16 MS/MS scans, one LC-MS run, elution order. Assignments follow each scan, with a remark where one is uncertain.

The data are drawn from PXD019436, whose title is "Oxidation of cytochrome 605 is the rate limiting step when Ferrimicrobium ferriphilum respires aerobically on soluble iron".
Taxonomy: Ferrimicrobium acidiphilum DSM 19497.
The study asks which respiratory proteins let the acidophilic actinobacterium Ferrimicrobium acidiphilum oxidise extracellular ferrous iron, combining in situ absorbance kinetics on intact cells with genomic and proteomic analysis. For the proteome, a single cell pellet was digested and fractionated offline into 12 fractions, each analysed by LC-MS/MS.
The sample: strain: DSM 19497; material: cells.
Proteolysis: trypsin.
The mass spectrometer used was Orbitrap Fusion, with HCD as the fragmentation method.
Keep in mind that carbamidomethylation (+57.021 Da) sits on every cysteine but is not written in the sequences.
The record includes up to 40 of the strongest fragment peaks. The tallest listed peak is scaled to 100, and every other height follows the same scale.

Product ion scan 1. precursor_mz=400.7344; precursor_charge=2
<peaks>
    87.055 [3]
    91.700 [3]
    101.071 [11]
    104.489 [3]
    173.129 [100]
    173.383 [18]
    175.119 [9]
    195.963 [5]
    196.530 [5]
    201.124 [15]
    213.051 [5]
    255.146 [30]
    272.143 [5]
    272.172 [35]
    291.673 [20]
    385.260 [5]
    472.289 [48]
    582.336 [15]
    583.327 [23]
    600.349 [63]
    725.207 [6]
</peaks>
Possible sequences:
- SLQSIPR (almost certain)
Peak identities:
175.119,y(1)
272.172,y(2)
385.260,y(3)
472.289,y(4)
600.349,y(5)
201.124,b(2)
255.146,y(2)-NH3
582.336,y(5)-H2O
583.327,y(5)-NH3
291.673,y(5)-H2O^2
173.129,a(2)
101.071,immonium Q

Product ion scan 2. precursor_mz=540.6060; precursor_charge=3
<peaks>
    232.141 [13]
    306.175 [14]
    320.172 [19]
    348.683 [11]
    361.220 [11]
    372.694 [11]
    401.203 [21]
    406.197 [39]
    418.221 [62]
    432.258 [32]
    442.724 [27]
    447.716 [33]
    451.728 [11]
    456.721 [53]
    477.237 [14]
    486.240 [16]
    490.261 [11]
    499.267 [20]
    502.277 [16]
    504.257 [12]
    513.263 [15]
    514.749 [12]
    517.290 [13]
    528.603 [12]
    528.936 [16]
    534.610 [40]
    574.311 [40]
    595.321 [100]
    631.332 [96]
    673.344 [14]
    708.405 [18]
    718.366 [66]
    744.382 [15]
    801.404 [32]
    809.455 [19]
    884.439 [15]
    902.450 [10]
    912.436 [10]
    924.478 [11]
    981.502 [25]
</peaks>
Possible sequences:
- GIHHLDAGTSGGVWGR (almost certain)
Peak identities:
232.141,y(2)
418.221,y(3)
517.290,y(4)
574.311,y(5)
631.332,y(6)
718.366,y(7)
673.344,b(6)
744.382,b(7)
372.694,b(7)^2
801.404,b(8)
401.203,b(8)^2
902.450,b(9)
451.728,b(9)^2
884.439,b(9)-H2O
442.724,b(9)-H2O^2
486.240,b(10)-H2O^2
514.749,b(11)-H2O^2
534.610,parent-H2O^3
Probable second peptide in the scan: RPTFHGDTIYAVSR, charge 3, m/z 540.61; its peaks: y(3) 361.220, y(4) 432.258, b(4) 502.277, y(5) 595.321, y(6) 708.405, y(7) 809.455, b(8) 912.436, y(8) 924.478, y(9) 981.502

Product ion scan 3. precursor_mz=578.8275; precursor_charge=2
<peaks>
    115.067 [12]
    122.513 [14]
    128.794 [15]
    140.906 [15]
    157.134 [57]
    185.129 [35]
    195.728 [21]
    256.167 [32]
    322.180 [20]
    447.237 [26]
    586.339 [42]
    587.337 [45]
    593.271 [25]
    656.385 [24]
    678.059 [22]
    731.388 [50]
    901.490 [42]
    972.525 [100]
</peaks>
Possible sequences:
- AIAAVNGLHYK (highly likely)
Peak identities:
447.237,y(3)
731.388,y(6)
901.490,y(8)
972.525,y(9)
185.129,b(2)
256.167,b(3)
157.134,a(2)

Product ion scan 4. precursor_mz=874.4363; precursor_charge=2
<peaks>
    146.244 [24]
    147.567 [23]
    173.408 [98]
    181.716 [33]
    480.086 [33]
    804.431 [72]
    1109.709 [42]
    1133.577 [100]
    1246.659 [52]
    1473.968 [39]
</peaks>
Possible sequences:
- MNQQLDTLGIEDSKR (about even)
Peak identities:
804.431,y(7)
1133.577,y(10)
1246.659,y(11)

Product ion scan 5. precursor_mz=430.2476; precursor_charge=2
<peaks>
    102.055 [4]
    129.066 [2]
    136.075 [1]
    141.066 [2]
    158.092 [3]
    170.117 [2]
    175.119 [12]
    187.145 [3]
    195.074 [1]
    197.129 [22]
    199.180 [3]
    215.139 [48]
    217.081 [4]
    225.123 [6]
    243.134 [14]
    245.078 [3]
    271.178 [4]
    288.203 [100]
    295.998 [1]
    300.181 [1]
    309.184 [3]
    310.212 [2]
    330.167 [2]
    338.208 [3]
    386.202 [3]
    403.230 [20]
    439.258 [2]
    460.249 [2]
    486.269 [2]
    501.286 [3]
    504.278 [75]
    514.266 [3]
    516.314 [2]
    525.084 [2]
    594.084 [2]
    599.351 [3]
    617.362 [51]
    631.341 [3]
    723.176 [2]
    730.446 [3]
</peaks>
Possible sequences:
- ELITDLR (almost certain)
Peak identities:
175.119,y(1)
288.203,y(2)
403.230,y(3)
504.278,y(4)
617.362,y(5)
309.184,y(5)^2
730.446,y(6)
243.134,b(2)
158.092,y(1)-NH3
271.178,y(2)-NH3
386.202,y(3)-NH3
486.269,y(4)-H2O
599.351,y(5)-H2O
300.181,y(5)-H2O^2
225.123,b(2)-H2O
338.208,b(3)-H2O
439.258,b(4)-H2O
102.055,a(1)
215.139,a(2)
217.081,int TD
330.167,int ITD

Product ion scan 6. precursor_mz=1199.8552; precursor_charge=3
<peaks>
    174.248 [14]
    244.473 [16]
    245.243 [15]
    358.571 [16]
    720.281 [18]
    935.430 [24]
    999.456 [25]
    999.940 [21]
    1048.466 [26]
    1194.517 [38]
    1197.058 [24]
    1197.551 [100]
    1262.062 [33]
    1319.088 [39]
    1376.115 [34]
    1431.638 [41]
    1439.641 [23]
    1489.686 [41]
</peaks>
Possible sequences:
- AEADSM(ox)VQNNEPAEVQFDEESGEGGTTAIDRER (about even)
Peak identities:
1048.466,y(19)^2
1197.058,y(22)^2
1439.641,y(26)^2
720.281,b(7)

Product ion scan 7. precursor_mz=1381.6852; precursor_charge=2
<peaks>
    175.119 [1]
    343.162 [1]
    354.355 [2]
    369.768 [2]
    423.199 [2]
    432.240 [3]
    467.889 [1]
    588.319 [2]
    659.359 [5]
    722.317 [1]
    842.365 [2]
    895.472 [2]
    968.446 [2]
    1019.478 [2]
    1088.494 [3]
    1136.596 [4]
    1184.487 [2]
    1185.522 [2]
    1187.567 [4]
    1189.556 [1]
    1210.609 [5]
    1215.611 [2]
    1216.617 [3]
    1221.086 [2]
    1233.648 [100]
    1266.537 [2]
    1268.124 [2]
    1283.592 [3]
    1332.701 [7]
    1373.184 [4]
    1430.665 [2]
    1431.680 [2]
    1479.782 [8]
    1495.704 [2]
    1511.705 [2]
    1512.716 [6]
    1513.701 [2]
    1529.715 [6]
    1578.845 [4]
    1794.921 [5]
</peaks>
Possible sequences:
- VENPAGTNGQSEVFVPPSGHVAGVWAR (highly likely)
Peak identities:
175.119,y(1)
432.240,y(3)
588.319,y(5)
659.359,y(6)
895.472,y(8)
1136.596,y(11)
1233.648,y(12)
1332.701,y(13)
1479.782,y(14)
1578.845,y(15)
1794.921,y(17)
1210.609,y(24)^2
343.162,b(3)
968.446,b(10)
1283.592,b(13)
1430.665,b(14)
1529.715,b(15)
1216.617,y(12)-NH3
1266.537,b(13)-NH3
1511.705,b(15)-H2O
1512.716,b(15)-NH3
1373.184,parent-NH3^2
1431.680,b(14) iso1

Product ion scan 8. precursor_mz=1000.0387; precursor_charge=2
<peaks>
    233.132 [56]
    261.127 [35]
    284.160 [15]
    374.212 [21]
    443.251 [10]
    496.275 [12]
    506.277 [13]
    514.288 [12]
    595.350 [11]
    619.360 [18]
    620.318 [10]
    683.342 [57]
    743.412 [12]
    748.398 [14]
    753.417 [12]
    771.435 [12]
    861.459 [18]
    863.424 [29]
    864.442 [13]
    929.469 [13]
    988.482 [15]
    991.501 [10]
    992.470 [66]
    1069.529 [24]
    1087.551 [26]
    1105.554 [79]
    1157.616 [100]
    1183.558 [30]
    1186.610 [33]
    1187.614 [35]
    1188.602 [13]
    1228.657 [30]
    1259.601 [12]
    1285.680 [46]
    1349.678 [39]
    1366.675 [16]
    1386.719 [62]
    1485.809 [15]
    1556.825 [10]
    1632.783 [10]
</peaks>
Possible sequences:
- TVLEAVTGAPVTIEETGGVR (highly likely)
Peak identities:
1157.616,y(11)
1228.657,y(12)
1285.680,y(13)
1386.719,y(14)
1485.809,y(15)
743.412,y(15)^2
1556.825,y(16)
443.251,b(4)
514.288,b(5)
771.435,b(8)
496.275,b(5)-H2O
595.350,b(6)-H2O
753.417,b(8)-H2O

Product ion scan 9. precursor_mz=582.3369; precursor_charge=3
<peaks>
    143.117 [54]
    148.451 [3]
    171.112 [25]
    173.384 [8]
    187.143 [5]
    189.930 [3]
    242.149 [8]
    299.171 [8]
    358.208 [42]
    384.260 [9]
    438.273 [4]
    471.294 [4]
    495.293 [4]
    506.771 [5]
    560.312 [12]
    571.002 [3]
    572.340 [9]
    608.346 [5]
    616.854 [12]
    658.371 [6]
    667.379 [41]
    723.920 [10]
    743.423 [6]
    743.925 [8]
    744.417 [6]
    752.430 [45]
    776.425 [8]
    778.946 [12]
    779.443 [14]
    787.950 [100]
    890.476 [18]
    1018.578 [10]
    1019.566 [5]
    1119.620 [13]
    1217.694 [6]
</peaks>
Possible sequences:
- GIAGLTITKNGFTLPGGK (almost certain)
Peak identities:
358.208,y(4)
471.294,y(5)
572.340,y(6)
776.425,y(8)
890.476,y(9)
1018.578,y(10)
1119.620,y(11)
560.312,y(11)^2
616.854,y(12)^2
667.379,y(13)^2
723.920,y(14)^2
752.430,y(15)^2
787.950,y(16)^2
171.112,b(2)
242.149,b(3)
299.171,b(4)
608.346,y(12)-NH3^2
658.371,y(13)-H2O^2
743.423,y(15)-H2O^2
743.925,y(15)-NH3^2
778.946,y(16)-H2O^2
779.443,y(16)-NH3^2
495.293,b(6)-H2O
143.117,a(2)

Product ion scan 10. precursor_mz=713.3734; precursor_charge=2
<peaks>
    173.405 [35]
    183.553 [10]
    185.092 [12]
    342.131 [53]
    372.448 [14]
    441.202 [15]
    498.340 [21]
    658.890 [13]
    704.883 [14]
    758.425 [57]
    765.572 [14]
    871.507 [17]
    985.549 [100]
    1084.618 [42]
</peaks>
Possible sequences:
- DPEVNLMEPLIR (highly likely)
Peak identities:
498.340,y(4)
758.425,y(6)
871.507,y(7)
985.549,y(8)
1084.618,y(9)
342.131,b(3)
441.202,b(4)
185.092,a(2)

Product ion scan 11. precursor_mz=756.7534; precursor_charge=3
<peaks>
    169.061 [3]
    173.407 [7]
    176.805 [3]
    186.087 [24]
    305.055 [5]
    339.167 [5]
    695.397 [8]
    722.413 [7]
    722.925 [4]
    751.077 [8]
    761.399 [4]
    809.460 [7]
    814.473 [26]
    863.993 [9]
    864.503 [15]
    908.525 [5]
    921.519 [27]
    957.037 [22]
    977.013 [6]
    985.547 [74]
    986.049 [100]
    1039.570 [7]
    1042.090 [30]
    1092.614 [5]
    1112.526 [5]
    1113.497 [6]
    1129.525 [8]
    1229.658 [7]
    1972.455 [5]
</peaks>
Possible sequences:
- ANLGADVLATLHNSFLLTNKR (highly likely)
Peak identities:
1092.614,y(9)
1229.658,y(10)
722.413,y(12)^2
814.473,y(14)^2
863.993,y(15)^2
921.519,y(16)^2
957.037,y(17)^2
985.547,y(18)^2
1042.090,y(19)^2
186.087,b(2)
1039.570,b(11)
977.013,y(18)-NH3^2
169.061,b(2)-NH3
339.167,b(4)-NH3
751.077,parent-NH3^3
864.503,y(15)^2 iso1
986.049,y(18)^2 iso1

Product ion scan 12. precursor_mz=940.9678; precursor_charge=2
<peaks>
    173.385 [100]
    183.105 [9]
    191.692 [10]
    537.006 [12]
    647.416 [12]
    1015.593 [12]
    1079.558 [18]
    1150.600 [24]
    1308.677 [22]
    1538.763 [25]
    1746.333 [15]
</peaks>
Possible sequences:
- DAGVTESAATTIDM(ox)LLTR (about even)
Peak identities:
1079.558,y(9)
1150.600,y(10)
1308.677,y(12)
1538.763,y(14)

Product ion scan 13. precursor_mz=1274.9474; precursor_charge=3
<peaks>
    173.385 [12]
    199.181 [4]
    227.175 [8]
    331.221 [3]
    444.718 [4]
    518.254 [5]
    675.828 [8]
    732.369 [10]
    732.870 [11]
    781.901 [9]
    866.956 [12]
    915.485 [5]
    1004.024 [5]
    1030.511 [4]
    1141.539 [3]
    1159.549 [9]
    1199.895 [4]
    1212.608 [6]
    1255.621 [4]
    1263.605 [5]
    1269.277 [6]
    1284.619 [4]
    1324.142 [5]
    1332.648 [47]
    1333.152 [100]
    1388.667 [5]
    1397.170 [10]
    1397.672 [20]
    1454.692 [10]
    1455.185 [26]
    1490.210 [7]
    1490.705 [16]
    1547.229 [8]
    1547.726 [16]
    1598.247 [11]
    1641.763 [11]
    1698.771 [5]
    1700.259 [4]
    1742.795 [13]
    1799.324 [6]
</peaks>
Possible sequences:
- LLLSDSTNADEPGSSNSESSVGLVLSEVFAENQDRR (highly likely)
Peak identities:
331.221,y(2)
444.718,y(7)^2
518.254,y(8)^2
1263.605,y(10)
675.828,y(11)^2
732.369,y(12)^2
781.901,y(13)^2
866.956,y(15)^2
1255.621,y(23)^2
1332.648,y(25)^2
1397.170,y(26)^2
1454.692,y(27)^2
1490.210,y(28)^2
1547.229,y(29)^2
1698.771,y(32)^2
227.175,b(2)
915.485,b(9)
1030.511,b(10)
1159.549,b(11)
1324.142,y(25)-NH3^2
1388.667,y(26)-NH3^2
1141.539,b(11)-H2O
199.181,a(2)
1269.277,parent-NH3^3
732.870,y(12)^2 iso1
1333.152,y(25)^2 iso1
1397.672,y(26)^2 iso1
1455.185,y(27)^2 iso1
1490.705,y(28)^2 iso1
1547.726,y(29)^2 iso1

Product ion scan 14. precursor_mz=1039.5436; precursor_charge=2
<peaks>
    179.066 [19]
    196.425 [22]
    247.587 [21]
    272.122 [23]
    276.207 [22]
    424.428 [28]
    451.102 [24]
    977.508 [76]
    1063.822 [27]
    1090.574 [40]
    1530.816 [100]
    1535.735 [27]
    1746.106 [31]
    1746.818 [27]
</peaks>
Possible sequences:
- GVDLYPTLELPVGETATFR (about even)
Peak identities:
977.508,y(9)
1090.574,y(10)
1530.816,y(14)
272.122,b(3)

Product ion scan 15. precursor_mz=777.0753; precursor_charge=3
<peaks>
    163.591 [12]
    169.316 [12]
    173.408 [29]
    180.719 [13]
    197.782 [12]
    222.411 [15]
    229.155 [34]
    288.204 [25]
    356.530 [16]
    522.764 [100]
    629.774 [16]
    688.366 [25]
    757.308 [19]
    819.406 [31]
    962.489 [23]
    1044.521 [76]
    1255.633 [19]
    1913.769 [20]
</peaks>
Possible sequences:
- LTIAFDDVSLPLPQMTSPDIR (highly likely)
Peak identities:
288.204,y(2)
688.366,y(6)
819.406,y(7)
1044.521,y(9)
522.764,y(9)^2
962.489,b(9)

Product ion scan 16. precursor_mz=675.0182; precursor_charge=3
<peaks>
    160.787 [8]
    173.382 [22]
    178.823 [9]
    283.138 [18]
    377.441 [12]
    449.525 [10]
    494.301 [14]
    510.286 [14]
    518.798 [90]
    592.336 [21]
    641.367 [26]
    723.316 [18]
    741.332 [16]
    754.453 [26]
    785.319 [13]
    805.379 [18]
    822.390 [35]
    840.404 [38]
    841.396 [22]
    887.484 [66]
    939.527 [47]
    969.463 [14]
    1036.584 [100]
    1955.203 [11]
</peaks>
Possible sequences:
- FPM(ox)TFTVFPGQLFSLFK (highly likely)
Peak identities:
494.301,y(4)
641.367,y(5)
754.453,y(6)
939.527,y(8)
1036.584,y(9)
518.798,y(9)^2
592.336,y(10)^2
741.332,b(6)
840.404,b(7)
510.286,y(9)-NH3^2
723.316,b(6)-H2O
822.390,b(7)-H2O
969.463,b(8)-H2O